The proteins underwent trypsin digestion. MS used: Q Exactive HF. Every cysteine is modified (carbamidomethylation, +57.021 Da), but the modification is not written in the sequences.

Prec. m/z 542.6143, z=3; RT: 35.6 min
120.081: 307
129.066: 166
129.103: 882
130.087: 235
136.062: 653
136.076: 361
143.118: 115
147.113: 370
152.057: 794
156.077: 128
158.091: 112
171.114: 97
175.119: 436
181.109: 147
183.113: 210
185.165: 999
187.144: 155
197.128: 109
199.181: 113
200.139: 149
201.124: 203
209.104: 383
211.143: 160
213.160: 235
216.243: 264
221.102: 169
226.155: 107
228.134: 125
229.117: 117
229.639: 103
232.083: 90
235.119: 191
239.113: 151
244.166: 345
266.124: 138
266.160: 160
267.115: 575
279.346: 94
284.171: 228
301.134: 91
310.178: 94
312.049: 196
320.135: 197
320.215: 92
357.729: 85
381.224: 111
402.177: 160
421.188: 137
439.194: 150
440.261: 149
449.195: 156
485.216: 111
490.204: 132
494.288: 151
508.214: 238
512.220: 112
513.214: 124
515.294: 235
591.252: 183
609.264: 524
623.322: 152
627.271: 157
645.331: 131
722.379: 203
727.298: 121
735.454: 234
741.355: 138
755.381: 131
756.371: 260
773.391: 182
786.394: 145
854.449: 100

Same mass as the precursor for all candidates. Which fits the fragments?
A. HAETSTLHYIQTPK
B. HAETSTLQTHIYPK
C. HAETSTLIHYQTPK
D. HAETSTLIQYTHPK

Best fit: D

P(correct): 99%
Peak annotations: 129.103 = y1-H2O; 130.087 = y1-NH3; 136.076 = immonium Y; 147.113 = y1; 181.109 = a2; 209.104 = b2; 226.155 = y2-H2O; 244.166 = y2; 320.135 = b3-H2O; 381.224 = y3; 402.177 = internal YTH; 421.188 = b4-H2O; 439.194 = b4; 508.214 = b5-H2O; 609.264 = b6-H2O; 627.271 = b6; 645.331 = y5; 755.381 = y6-H2O; 756.371 = y6-NH3; 773.391 = y6